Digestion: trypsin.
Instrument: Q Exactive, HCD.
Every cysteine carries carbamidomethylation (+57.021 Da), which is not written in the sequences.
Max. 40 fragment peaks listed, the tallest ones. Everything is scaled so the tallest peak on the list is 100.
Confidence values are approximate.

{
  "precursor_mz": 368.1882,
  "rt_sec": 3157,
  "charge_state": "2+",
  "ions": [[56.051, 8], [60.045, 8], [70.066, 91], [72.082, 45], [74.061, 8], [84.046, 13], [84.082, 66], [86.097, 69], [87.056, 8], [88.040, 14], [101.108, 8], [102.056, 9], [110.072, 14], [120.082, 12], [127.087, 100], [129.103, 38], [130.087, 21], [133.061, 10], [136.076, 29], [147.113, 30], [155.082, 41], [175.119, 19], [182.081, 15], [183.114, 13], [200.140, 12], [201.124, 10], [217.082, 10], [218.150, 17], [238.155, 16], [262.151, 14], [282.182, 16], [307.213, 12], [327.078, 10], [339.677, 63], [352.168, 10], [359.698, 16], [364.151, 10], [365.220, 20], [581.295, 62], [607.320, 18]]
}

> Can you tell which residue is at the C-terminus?
Lysine (K)

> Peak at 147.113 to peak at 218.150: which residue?
The interval measures 71.037 and matches alanine (A), residue mass 71.037.

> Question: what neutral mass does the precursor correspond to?
734.362 Da, i.e. (m/z − 1.00728) × 2.

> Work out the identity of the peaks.
147.113 (y1 +K), 218.150 (y2 +A), 365.220 (y3 +F), 581.295 (y5 +SE), 339.677 (y6^2+ +P), 155.082 (b2 +GP), 129.103 (y1-H2O), 130.087 (y1-NH3), 200.140 (y2-H2O), 201.124 (y2-NH3), 127.087 (a2), 217.082 (int. SE), 364.151 (int. SEF), 60.045 (Imm-S), 70.066 (Imm-P), 84.046 (Imm-E-H2O), 84.082 (Imm-K-NH3), 101.108 (Imm-K), 102.056 (Imm-E), 120.082 (Imm-F)

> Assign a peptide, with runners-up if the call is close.
GPSEFAK
Conf.: 0.99

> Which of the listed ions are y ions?
y1, y2, y3, y5 and y6.

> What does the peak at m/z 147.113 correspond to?
m/z 147.113 is labelled y1, which refers to the last residue (K), charge 1+.

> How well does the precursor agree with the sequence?
The error is +2.6 ppm, given a calculated m/z of 368.1872.

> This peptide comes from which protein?
Pyruvate carboxylase 2 (PYC2, P32327), residues 544 to 550.